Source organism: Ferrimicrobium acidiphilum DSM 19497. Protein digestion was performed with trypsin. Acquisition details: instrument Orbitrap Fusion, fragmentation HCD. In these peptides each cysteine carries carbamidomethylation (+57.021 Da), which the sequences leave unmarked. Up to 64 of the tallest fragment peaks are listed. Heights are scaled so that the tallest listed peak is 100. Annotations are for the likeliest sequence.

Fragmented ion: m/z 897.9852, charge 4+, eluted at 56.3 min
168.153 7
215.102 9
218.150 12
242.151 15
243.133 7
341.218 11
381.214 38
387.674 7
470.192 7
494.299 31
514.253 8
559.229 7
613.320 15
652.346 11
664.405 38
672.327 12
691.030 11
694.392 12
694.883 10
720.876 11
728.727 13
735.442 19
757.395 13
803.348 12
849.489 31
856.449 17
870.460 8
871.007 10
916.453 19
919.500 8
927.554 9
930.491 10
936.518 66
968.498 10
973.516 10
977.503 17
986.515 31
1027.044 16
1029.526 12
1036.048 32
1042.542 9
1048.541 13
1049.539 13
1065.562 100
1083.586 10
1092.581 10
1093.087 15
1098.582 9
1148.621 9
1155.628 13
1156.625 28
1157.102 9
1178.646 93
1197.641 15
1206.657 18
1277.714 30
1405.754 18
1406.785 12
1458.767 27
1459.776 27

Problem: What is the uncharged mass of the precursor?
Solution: 3587.912 Da, from (m/z − 1.00728) × 4.

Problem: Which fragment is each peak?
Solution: 218.150: y2 +AK | 381.214: y3 +Y | 494.299: y4 +I | 664.405: y6 +GI | 735.442: y7 +A | 849.489: y8 +N | 936.518: y9 +S | 1065.562: y10 +E | 1178.646: y11 +L | 1277.714: y12 +V | 1405.754: y13 +Q | 215.102: b2 +VD | 559.229: b6 | 672.327: b7 +L | 803.348: b8 +M | 916.453: b9 +L | 1029.526: b10 +L | 1458.767: b14 | 986.515: b19^2+ | 1036.048: b20^2+ +V | 1092.581: b21^2+ +I | 1156.625: b22^2+ +Q | 919.500: y9-17 | 1048.541: y10-17 | 694.392: y13-18^2+ | 694.883: y13-17^2+ | 470.192: b5-18 | 1197.641: b12-18 | 720.876: b14-18^2+ | 977.503: b19-18^2+ | 1027.044: b20-18^2+ | 1083.586: b21-18^2+ | 242.151: int IQ | 243.133: int LE | 341.218: int VIQ | 514.253: int PVSTE | 613.320: int PVSTEV | 1049.539: y10-17 isotope | 1093.087: b21^2+ isotope | 1459.776: b14 isotope

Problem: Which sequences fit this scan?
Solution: VDDGTALMLLSVSRPVSTEVIQVLESNAGIIYAK (99%)

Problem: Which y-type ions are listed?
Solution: y2, y3, y4, y6, y7, y8, y9, y10, y11, y12 and y13.

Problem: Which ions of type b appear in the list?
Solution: b2, b6, b7, b8, b9, b10, b14, b19, b20, b21 and b22.

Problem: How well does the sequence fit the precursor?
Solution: Referenced to the computed m/z of 897.9853, the error is -0.1 ppm.

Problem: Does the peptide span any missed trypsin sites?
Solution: Count: 0.